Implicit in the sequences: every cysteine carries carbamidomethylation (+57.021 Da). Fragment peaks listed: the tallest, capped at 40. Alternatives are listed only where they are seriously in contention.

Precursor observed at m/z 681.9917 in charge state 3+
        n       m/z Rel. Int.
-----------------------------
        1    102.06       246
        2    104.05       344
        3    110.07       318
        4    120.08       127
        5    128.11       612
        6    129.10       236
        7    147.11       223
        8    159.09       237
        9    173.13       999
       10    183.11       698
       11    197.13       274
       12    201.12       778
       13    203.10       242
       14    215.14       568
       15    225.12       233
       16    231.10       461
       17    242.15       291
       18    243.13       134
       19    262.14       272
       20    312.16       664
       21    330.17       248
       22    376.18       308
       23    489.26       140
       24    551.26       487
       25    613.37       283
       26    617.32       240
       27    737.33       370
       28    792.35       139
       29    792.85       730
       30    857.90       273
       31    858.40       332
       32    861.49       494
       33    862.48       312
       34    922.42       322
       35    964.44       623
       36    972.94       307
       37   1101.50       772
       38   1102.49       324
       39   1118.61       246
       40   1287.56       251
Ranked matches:
1. VTEIQWWHSMEGALNDK, 99%
Theoretical neutral mass: 2042.9520 Da
Explained intensity: 82%
Specificity: one end was not made by the enzyme
Order not fixed by the main ion series: I4-Q5, S9-E11, G12-A13
Peak annotations: 102.06 = imm E, 104.05 = imm M, 110.07 = imm H, 129.10 = y1-H2O, 147.11 = y1, 159.09 = imm W, 173.13 = a2, 183.11 = b2-H2O, 201.12 = b2, 203.10 = int. TE-CO, 215.14 = int. EI-CO, 225.12 = int. EI-H2O, 231.10 = int. TE, 242.15 = int. IQ, 243.13 = int. EI, 262.14 = y2, 312.16 = b3-H2O, 330.17 = b3, 376.18 = y3, 489.26 = y4, 551.26 = y10^2, 617.32 = y6, 737.33 = y12^2, 792.35 = y13-H2O^2, 792.85 = y13-NH3^2, 857.90 = y14^2, 858.40 = y14^2 isotope, 922.42 = y15^2, 964.44 = y9, 972.94 = y16^2, 1101.50 = y10, 1287.56 = y11

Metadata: The digest was prepared with trypsin. Spectra were acquired by HCD fragmentation; the instrument was Q Exactive HF.